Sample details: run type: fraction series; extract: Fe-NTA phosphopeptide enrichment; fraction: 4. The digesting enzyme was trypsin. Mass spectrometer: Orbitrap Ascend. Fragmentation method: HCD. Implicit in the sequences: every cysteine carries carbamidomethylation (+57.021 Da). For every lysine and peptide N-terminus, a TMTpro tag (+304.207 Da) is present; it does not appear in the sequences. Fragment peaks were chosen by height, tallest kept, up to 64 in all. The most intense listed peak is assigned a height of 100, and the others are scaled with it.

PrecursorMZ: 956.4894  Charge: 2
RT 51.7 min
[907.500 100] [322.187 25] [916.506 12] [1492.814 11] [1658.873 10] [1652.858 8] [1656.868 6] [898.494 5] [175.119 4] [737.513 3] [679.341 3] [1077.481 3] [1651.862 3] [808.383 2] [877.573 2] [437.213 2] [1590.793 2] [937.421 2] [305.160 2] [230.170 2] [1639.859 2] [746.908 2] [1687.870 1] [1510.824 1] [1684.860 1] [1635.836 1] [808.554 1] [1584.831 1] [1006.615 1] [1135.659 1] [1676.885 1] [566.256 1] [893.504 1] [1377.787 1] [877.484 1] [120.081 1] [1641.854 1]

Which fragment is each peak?
120.081 → F immonium
175.119 → y1
305.160 → y2-NH3
322.187 → y2
437.213 → y3
566.256 → y4
679.341 → y5
737.513 → b1
746.908 → b8-H3PO4++
808.383 → y6
808.554 → b2
877.573 → b3-H3PO4
907.500 → parent-H3PO4++
937.421 → y7
1006.615 → b4-H3PO4
1077.481 → y9-H3PO4
1135.659 → b5-H3PO4
1377.787 → b7-H3PO4
1492.814 → b8-H3PO4
1590.793 → b8

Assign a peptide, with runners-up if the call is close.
{"KAS[Phospho]EEIEDFR": 0.99}